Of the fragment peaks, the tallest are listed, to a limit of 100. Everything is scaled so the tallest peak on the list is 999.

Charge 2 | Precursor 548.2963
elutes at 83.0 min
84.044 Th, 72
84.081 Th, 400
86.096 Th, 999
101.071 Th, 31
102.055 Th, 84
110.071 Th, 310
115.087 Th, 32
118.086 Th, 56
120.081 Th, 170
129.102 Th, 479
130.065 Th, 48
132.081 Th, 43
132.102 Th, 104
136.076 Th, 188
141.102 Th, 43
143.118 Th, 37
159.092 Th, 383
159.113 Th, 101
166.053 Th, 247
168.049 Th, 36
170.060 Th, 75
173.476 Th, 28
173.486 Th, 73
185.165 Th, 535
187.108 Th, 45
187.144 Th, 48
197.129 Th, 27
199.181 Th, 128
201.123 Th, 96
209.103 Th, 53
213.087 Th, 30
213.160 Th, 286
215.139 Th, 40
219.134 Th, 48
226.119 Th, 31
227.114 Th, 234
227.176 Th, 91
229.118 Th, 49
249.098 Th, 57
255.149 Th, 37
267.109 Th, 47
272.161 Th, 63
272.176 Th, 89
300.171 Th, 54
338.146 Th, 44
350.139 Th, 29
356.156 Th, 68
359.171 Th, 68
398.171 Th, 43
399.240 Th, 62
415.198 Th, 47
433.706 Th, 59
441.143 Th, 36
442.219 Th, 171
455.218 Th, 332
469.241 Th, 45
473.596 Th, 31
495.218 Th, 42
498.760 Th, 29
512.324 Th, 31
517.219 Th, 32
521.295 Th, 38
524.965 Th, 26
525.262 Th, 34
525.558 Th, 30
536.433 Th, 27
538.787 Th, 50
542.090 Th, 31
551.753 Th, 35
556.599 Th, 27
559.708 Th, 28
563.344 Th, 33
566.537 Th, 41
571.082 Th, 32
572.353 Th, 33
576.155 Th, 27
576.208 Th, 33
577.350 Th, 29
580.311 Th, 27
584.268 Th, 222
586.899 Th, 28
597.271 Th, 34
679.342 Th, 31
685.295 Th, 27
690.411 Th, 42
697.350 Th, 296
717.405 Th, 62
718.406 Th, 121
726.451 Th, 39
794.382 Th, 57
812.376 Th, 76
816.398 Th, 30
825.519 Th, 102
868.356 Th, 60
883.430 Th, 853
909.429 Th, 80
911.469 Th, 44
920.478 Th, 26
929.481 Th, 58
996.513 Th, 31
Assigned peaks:
y2 +HA 227.11
y3 +E 356.16
y4 +I 469.24
y5 +D 584.27
y6 +L 697.35
y7 +W 883.43
y7++ 442.22
y8 +I 996.51
y8++ 498.76
b2 +VI 213.16
b3 +W 399.24
b4 +L 512.32
y2-H2O 209.10
y3-H2O 338.15
y4-H2O++ 226.12
y6-H2O 679.34
a2 185.17
internal LD-CO 201.12
internal LD 229.12
internal EH-H2O 249.10
internal EH 267.11
internal IW-CO 272.18
internal IW 300.17
internal WLD 415.20
internal DIEH 495.22
immonium E-H2O 84.04
immonium L/I 86.10
immonium E 102.06
immonium H 110.07
immonium W 159.09
Interpretation: VIWLDIEHA (prob. 0.99)
Error: +1.8 ppm; Share of listed intensity explained: 52%; Bond coverage: 7 of 8; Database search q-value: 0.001; Protein match: Neutral alpha-glucosidase AB (GANAB, Q14697); Species: Homo sapiens; Measured neutral mass: 1094.578 Da; Residues the ladder does not order: H8-A9

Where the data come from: Sampled organism(s): Homo sapiens. Take into account that no protease digestion was applied to these peptides. MS2 spectra: HCD, acquired on Orbitrap Fusion.